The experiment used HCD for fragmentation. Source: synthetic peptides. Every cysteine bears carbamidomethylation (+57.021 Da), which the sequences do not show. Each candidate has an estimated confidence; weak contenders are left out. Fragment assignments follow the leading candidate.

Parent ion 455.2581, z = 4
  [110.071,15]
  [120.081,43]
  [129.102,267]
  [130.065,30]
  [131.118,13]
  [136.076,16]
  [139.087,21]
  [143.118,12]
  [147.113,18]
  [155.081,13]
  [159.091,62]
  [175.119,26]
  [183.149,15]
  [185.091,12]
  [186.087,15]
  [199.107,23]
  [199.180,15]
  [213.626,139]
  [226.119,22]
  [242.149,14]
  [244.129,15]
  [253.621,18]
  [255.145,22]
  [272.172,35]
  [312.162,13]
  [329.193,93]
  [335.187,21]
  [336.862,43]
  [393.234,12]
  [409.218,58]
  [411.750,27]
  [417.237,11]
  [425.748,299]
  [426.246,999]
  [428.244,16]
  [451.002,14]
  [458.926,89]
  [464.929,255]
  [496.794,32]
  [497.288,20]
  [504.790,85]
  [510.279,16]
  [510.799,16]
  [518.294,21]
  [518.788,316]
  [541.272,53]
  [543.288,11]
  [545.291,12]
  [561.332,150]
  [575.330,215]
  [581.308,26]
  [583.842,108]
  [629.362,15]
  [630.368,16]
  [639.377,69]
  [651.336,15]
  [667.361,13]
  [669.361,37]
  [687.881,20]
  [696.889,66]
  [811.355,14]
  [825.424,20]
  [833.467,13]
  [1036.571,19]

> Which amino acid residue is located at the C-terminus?
R, that is, arginine.

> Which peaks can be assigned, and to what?
155.081 [int. PG]; 159.091 [imm. W]; 175.119 [y1]; 213.626 [y4²⁺]; 244.129 [int. KD]; 255.145 [y2-NH3]; 272.172 [y2]; 329.193 [y3]; 335.187 [y6²⁺]; 393.234 [b3-NH3]; 409.218 [y4-NH3]; 417.237 [b7-NH3²⁺]; 425.748 [b7²⁺]; 426.246 [y4]; 451.002 [p-NH3⁴⁺]; 464.929 [b11³⁺]; 510.279 [b8-NH3²⁺]; 518.788 [b8²⁺]; 541.272 [y5]; 543.288 [int. WLKD]; 575.330 [b9²⁺]; 630.368 [b10-H2O²⁺]; 639.377 [b10²⁺]; 669.361 [y6]; 687.881 [b11-H2O²⁺]; 696.889 [b11²⁺]; 833.467 [b7-NH3]; 1036.571 [b8]

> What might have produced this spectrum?
RPRPLTEWLKDPGPR, probability 0.99

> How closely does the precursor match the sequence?
The error is -1.5 ppm, given a calculated m/z of 455.2588.

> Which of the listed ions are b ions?
b7, b8, b9, b10 and b11.

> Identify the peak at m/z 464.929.
Ion: b11³⁺. m/z: 464.929. Corresponds to the first 11 residues (RPRPLTEWLKD), charge 3+.

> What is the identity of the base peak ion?
m/z 426.246 represents y4, namely the last 4 residues (PGPR), charge 1+.